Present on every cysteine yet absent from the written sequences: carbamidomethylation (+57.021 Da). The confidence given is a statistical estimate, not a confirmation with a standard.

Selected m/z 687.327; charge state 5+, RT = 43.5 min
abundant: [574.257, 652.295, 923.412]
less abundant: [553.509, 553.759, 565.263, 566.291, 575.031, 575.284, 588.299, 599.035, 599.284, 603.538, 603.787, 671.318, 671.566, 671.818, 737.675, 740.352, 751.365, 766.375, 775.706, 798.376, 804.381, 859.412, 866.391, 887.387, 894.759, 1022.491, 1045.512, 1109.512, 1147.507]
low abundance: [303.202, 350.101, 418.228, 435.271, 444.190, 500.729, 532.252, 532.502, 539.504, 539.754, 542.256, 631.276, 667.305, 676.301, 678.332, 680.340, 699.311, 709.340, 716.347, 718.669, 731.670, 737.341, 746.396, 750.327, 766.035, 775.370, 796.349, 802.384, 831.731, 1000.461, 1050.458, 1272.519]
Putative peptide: ALLHSSHLYHEATHNM[+15.9949]ASHGISVGDVSM[+15.9949]DVGK
P(correct): 90%
Other possibilities: none close
Modified residues: oxidation on M16 and oxidation on M28; Chemical formula: C145H226N44O49S2; Share of listed intensity explained: 40%; Bonds covered: 14 of 31; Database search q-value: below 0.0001; Protein: Dihydrolipoyl dehydrogenase (GCSL, D8LBF4); Position in protein: 85-116; Measured neutral mass: 3431.599 Da; Residues the ladder does not order: A1-H4, S5-H7, L8-A12, T13-H19, V30-K32
Ion assignments:
y9+	923.412
y6+	652.295
b20+++	737.675
y9-CH4SO+	859.412
b25+++	894.759
y11+	1109.512
y6-CH4SO+	588.299
y8+	866.391
y7+	751.365
y5+	565.263
b21+++ iso1	775.706
b22+++	804.381
y11-CH4SO+	1045.512
y3+	303.202
y4+	418.228
b7+	746.396
b18-NH3++	1000.461
b12++	680.340
b21+++	775.370
b19+++	718.669
b4+	435.271
internal-SM[+15.9949]D	350.101

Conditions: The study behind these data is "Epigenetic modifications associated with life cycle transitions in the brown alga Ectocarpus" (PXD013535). Organism(s): Ectocarpus siliculosus. Recorded for this sample: strain: Ec32; material: histones from isolated nuclei; extract: acid-extracted histones, SDS-PAGE gel band, protease digest. The sample was digested using trypsin. Data were collected with HCD fragmentation on Q Exactive HF-X.